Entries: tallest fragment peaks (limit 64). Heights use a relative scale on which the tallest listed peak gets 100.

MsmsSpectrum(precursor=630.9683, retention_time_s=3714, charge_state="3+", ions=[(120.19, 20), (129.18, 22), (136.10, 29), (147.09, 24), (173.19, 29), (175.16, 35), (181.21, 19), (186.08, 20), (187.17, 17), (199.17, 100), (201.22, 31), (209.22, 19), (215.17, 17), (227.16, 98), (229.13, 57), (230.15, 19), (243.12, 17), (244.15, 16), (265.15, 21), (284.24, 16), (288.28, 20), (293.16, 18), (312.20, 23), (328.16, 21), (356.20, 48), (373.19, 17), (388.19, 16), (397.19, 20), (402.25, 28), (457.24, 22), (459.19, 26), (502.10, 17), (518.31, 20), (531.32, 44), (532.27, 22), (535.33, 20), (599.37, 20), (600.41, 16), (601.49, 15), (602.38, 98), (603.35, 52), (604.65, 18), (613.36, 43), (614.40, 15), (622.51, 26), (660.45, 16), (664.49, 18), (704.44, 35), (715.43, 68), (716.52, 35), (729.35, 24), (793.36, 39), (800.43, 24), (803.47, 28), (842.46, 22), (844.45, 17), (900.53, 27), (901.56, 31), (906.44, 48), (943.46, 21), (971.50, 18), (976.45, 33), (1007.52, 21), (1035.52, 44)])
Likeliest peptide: IDVEGSNEM[+15.9949]GQLAENLR
Est. probability: 99%
Competing matches: none
Mods: oxidation on M9; Elemental formula: C76H127N23O31S; Bonds covered: 11 of 16; Measured neutral mass: 1889.883 Da
Peak identities: 175.16 (y1) | 288.28 (y2) | 402.25 (y3) | 531.32 (y4) | 602.38 (y5) | 715.43 (y6) | 900.53 (y8) | 229.13 (b2) | 328.16 (b3) | 457.24 (b4) | 844.45 (b8) | 793.36 (b15-H2O 2+) | 201.22 (a2) | 716.52 (y6 iso1)

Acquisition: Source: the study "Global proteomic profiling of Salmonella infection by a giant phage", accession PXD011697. The sample analysed here came from Salmonella phage SPN3US. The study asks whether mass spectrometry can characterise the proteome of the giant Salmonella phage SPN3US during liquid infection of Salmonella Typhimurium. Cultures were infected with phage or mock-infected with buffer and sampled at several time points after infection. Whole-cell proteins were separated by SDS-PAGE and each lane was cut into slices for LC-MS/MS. Sample details: material: cells; medium: M9CA medium with glucose. Proteolysis: trypsin. Mass spectrometer used: Orbitrap Fusion Lumos. Fragment m/z values are accurate only to about 0.5.